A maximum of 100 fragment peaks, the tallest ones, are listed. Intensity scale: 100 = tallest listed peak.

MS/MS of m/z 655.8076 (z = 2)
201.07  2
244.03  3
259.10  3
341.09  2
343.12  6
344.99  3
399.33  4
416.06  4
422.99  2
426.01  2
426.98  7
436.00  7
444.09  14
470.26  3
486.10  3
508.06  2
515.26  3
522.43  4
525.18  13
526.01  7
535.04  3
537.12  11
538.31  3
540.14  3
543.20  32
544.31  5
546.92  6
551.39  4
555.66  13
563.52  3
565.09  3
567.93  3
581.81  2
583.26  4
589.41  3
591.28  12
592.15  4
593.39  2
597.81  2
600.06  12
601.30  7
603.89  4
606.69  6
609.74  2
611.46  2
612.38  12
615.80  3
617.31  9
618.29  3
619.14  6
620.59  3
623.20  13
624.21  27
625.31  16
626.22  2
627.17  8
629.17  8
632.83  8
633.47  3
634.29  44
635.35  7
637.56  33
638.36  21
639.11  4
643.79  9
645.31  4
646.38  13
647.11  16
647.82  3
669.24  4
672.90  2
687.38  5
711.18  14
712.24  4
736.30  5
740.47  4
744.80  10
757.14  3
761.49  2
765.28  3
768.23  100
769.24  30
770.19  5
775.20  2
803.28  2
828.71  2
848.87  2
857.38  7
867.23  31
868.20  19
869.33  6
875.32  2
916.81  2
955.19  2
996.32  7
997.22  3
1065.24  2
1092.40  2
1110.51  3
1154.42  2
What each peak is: y4 at 436.00, y5 at 537.12, y6 at 624.21, y7 at 711.18, y8 at 768.23, y9 at 867.23, y10 at 996.32, y11^2+ at 555.66, b2 at 201.07, b4 at 444.09, b5 at 543.20, b6 at 600.06, b9 at 875.32, y11-H2O at 1092.40, b4-H2O at 426.01, b4-NH3 at 426.98, b5-H2O at 525.18, b6-NH3 at 583.26, b7-H2O at 669.24, b8-NH3 at 757.14, b9-H2O at 857.38, a4 at 416.06, a5 at 515.26, y5 13C at 538.31, b5 13C at 544.31, y7 13C at 712.24, y8 13C at 769.24, y9 13C at 868.20, y10 13C at 997.22
Best hit: VTNEVGSSTCSAR, 90%
Modifications: none
Elemental formula: C50H87N17O22S
Calculated mass: 1309.5932 Da
Precursor error: +5.7 ppm
Matched intensity: 48%
Bonds covered: 8 of 12
Precursor neutral mass: 1309.601 Da

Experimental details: Proteins were cut into peptides with trypsin. Peptide fragmentation: CID. The fragment scans are low resolution (about ±0.5 m/z).